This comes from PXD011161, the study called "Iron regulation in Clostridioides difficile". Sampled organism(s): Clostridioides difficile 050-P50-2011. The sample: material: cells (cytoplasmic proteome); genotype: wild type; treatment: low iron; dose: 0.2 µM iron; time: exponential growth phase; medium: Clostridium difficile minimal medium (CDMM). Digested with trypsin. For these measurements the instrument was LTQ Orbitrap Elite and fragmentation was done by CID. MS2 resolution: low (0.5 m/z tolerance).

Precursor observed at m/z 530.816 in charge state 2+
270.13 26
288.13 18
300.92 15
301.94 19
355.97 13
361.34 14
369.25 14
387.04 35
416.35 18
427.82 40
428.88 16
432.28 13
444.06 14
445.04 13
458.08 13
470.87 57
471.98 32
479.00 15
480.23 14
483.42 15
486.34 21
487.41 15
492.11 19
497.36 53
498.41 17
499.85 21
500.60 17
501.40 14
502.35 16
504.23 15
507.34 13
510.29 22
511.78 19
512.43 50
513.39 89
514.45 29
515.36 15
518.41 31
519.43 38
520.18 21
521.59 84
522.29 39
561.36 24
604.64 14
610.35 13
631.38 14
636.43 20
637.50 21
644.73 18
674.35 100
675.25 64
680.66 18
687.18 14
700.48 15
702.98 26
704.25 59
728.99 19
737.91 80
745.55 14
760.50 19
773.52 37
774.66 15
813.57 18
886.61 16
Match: SSLVLEAITK (secure)
PTMs: none; Molecular formula: C47H85N11O16; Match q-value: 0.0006; Source protein: Trigger factor (tig, Q180E9); Location: 358-367; Organism: Clostridioides difficile; Observed mass: 1059.617 Da; Order not shown by the fragments: T9-K10
Ions assigned: y3 361.34 | y4 432.28 | y5 561.36 | y6 674.35 | y7 773.52 | y8 886.61 | b3 288.13 | b4 387.04 | b7 700.48 | b8 813.57 | b3-H2O 270.13 | b4-H2O 369.25 | precursor-H2O++ 521.59 | y7 iso1 774.66